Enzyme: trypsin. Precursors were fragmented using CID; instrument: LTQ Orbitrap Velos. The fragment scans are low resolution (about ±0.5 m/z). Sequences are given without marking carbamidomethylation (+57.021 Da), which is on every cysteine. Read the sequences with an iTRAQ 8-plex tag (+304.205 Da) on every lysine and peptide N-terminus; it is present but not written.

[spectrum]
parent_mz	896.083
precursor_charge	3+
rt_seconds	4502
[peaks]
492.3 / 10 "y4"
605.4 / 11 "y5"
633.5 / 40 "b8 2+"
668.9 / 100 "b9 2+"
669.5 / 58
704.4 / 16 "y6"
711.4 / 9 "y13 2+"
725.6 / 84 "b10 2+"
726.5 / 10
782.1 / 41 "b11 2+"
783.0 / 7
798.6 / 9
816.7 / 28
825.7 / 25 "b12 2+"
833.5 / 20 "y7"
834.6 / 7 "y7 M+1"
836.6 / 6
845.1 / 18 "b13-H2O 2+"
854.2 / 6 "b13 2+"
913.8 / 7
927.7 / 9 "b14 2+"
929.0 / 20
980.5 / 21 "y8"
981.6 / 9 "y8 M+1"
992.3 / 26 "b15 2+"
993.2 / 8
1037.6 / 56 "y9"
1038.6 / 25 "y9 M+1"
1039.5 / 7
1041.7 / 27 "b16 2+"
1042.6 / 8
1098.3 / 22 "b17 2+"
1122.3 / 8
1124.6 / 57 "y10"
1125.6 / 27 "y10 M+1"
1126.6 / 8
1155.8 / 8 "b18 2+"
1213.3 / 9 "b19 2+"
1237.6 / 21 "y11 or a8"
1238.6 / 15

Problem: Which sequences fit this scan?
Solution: ESHCSCAEALLSGFEVIDDSR, probability 0.99

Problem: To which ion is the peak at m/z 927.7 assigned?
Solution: The annotation at m/z 927.7 is b14 2+, which stands for the first 14 residues (ESHCSCAEALLSGF), charge 2+.